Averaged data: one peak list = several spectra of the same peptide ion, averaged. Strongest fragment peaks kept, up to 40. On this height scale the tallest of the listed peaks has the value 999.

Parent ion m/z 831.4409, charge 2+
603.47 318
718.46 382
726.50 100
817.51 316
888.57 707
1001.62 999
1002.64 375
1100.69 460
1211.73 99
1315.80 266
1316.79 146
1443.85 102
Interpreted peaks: [(603.47, "y5"), (718.46, "y6 +D"), (817.51, "y7 +V"), (888.57, "y8 +A"), (1001.62, "y9 +I"), (1100.69, "y10 +V"), (1315.80, "y12 +SQ"), (1443.85, "y14 +GA"), (1211.73, "y11-17"), (1002.64, "y9 M+1"), (1316.79, "y12 M+1")]
Leading candidate: AFGASQVIAVDVLDEK (confident, 99%)
Mods: none
Formula: C74H120N18O25
Share of listed intensity explained: 98%
Residues the ladder does not order: A1-F2, G3-A4, S5-Q6, V12-K16

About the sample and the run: Material from Zea mays was analysed. Fragmentation | HCD. Fragment masses are of low resolution, good to about 0.5 m/z.